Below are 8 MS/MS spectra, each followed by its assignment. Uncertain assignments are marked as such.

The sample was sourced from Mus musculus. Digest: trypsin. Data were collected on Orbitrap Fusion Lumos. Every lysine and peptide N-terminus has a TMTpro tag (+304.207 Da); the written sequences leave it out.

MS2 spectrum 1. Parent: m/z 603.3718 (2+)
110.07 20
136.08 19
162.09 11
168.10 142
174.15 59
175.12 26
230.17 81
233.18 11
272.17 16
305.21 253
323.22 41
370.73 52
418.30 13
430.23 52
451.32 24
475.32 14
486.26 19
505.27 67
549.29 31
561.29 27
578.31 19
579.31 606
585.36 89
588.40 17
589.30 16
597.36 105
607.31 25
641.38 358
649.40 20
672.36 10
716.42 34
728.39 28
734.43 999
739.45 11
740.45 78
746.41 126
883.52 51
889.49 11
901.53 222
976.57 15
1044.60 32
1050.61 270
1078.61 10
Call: none found
Neutral mass: 1204.729 Da

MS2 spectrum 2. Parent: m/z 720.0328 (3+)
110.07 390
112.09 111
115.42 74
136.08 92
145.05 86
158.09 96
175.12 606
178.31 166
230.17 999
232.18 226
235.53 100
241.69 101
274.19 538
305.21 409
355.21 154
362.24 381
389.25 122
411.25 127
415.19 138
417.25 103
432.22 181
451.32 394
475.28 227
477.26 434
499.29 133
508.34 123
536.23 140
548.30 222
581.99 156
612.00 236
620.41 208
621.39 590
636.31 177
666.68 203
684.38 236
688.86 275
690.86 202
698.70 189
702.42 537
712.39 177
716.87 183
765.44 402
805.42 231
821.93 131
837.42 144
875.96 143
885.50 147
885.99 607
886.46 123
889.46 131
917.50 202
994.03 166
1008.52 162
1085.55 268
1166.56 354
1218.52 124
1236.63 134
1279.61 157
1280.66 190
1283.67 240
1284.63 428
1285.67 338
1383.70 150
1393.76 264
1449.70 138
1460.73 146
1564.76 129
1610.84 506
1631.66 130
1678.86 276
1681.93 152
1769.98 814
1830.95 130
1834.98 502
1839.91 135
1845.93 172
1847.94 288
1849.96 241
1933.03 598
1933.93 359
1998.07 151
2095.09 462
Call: none found
Neutral mass: 2157.077 Da

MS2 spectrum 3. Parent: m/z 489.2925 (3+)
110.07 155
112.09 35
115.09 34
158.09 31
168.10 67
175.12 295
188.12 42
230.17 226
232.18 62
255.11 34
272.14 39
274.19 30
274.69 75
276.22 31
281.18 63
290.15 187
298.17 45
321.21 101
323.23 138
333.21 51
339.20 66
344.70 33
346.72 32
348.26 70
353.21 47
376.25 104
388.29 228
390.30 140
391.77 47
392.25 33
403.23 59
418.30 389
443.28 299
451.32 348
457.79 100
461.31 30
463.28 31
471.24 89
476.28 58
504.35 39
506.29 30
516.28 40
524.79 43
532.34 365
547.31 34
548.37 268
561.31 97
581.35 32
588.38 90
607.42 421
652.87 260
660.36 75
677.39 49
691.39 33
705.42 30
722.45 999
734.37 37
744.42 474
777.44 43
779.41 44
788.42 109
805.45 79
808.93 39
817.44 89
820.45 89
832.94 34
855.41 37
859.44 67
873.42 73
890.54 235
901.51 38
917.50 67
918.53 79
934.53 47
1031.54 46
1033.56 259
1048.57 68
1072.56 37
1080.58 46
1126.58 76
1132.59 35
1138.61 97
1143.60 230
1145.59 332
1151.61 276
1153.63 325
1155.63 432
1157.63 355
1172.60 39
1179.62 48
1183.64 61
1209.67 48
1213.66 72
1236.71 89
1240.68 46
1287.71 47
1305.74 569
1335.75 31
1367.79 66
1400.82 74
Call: INPDDRK
Probability correct: 75%
Other contenders: none of these (25%)
Neutral mass: 1464.856 Da
Peak identities:
| m/z | ion |
|---|---|
| 451.32 | y1 |
| 607.42 | y2 |
| 722.45 | y3 |
| 934.53 | y5 |
| 1048.57 | y6 |
| 524.79 | y6^2+ |
| 418.30 | b1 |
| 532.34 | b2 |
| 744.42 | b4 |
| 859.44 | b5 |
| 705.42 | y3-NH3 |
| 353.21 | y3-NH3^2+ |
| 820.45 | y4-NH3 |
| 917.50 | y5-NH3 |
| 1031.54 | y6-NH3 |
| 516.28 | y6-NH3^2+ |
| 390.30 | a1 |
| 504.35 | a2 |
| 112.09 | imm. R-NH3 |

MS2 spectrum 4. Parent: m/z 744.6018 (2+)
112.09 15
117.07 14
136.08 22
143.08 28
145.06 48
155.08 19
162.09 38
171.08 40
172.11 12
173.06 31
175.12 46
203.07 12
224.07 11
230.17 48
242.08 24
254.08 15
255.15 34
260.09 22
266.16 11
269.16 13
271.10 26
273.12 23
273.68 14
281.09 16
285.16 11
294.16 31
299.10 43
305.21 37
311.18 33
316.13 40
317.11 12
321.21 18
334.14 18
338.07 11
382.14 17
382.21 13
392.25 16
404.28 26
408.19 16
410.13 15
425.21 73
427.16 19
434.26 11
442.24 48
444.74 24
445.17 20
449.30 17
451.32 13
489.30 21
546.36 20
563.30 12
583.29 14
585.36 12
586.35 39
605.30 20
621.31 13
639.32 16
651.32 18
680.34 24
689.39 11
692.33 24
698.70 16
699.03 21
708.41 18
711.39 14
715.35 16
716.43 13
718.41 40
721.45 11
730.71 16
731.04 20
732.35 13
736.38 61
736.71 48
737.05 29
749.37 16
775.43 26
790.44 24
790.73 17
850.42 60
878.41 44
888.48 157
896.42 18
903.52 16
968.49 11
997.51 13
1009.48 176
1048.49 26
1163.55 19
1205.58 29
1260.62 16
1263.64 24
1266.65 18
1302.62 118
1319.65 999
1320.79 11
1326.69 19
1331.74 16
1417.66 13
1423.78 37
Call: no confident match
Neutral mass: 1487.189 Da

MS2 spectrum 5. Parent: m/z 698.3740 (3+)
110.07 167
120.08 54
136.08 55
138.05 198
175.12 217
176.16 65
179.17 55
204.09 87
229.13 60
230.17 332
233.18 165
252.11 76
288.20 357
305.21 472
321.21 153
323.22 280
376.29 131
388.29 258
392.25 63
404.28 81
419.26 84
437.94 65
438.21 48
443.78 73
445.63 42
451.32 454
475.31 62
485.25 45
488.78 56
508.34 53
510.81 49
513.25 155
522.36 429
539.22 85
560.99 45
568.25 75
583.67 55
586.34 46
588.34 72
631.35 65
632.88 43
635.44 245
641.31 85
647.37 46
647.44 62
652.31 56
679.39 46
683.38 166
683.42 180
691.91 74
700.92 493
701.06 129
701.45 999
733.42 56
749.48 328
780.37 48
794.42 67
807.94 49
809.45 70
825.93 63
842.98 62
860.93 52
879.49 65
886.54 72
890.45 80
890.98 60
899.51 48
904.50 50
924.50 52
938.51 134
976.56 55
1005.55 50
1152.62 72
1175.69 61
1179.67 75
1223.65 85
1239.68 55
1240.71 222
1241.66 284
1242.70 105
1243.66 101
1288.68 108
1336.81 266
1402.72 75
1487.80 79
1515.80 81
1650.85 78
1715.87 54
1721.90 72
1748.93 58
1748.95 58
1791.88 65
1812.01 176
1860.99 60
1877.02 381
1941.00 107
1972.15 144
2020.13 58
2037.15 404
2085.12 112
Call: no reliable match
Neutral mass: 2092.100 Da

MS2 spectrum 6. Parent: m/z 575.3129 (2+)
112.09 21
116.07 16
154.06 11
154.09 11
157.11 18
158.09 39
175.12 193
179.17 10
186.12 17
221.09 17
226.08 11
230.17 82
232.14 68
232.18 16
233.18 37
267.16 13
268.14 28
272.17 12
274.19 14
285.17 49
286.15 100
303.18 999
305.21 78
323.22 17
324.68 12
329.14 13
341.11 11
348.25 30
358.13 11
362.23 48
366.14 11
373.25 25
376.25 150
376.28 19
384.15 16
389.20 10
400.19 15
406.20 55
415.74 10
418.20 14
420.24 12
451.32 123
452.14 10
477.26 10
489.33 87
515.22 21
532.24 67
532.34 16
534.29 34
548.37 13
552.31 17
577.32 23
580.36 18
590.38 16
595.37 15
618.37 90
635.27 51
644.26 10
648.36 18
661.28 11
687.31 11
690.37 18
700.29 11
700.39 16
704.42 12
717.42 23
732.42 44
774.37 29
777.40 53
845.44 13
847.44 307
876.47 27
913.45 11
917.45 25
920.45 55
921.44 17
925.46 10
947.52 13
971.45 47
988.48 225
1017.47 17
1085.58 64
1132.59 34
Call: ALENDQR
Probability correct: 90%
Calculated mass: 1148.6110 Da
Matched intensity: 59%
Neutral mass: 1148.611 Da
Peak identities:
| m/z | ion |
|---|---|
| 175.12 | y1 |
| 303.18 | y2 |
| 418.20 | y3 |
| 532.24 | y4 |
| 661.28 | y5 |
| 774.37 | y6 |
| 376.25 | b1 |
| 489.33 | b2 |
| 618.37 | b3 |
| 732.42 | b4 |
| 847.44 | b5 |
| 157.11 | y1-H2O |
| 158.09 | y1-NH3 |
| 285.17 | y2-H2O |
| 286.15 | y2-NH3 |
| 400.19 | y3-H2O |
| 515.22 | y4-NH3 |
| 644.26 | y5-NH3 |
| 348.25 | a1 |
| 590.38 | a3 |
| 704.42 | a4 |
| 358.13 | int NDQ |
| 112.09 | imm. R-NH3 |
| 305.21 | cleaved tag |

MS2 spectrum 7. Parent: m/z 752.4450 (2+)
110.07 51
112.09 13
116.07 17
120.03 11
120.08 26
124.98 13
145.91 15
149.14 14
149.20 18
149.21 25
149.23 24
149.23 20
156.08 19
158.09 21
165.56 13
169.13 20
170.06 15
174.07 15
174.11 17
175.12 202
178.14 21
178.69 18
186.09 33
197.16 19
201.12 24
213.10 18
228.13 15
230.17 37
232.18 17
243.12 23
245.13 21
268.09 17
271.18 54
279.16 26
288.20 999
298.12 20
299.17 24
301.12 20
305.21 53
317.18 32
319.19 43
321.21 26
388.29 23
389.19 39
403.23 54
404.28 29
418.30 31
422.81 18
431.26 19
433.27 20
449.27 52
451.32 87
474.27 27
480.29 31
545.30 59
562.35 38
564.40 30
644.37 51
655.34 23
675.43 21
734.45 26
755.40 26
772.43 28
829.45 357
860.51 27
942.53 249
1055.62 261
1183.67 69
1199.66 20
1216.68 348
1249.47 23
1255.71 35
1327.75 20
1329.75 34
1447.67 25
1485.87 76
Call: unknown
Neutral mass: 1502.875 Da

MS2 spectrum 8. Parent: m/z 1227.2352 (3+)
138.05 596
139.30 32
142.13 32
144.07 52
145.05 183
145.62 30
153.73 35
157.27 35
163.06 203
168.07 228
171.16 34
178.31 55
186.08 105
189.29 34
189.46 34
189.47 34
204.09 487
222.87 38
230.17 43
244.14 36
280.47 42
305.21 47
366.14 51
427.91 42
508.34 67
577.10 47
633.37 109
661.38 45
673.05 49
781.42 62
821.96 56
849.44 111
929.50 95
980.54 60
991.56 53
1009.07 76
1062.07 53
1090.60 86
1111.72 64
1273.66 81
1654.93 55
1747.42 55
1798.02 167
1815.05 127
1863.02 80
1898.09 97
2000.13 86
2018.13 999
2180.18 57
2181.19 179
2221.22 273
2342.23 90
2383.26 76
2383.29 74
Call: no reliable match
Neutral mass: 3678.684 Da